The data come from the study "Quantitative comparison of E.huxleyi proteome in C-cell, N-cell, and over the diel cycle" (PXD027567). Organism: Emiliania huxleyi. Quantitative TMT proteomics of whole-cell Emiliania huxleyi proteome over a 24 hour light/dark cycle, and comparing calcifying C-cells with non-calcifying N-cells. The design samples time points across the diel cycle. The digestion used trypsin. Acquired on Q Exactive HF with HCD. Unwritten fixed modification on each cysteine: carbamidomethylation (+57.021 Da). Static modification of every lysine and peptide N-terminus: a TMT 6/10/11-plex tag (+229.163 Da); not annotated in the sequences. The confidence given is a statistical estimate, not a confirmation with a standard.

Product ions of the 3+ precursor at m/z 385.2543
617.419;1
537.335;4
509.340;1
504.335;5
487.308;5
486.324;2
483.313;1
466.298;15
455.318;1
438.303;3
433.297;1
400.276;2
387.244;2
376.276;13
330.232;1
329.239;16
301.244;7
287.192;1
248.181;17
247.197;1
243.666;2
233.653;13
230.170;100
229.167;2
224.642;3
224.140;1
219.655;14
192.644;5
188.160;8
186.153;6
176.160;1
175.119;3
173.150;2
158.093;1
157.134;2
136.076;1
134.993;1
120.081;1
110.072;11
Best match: HVALGAK
Chance of being right: 90%
Modifications: only the fixed ones | Chemical formula: C47[13C]8H94N12[15N]2O12 | Cleavages seen: 4 of 6 | Protein: Uncharacterized protein (EMIHUDRAFT_209281, R1C7V4)
Fragment ions:
y1 +K 376.276
y3 +GA 504.335
y4 +L 617.419
b2 +HV 466.298
b2 2+ 233.653
b3 +A 537.335
y3-H2O 486.324
y3-NH3 487.308
a2 438.303
a3 509.340
imm. H 110.072
whole tag 230.170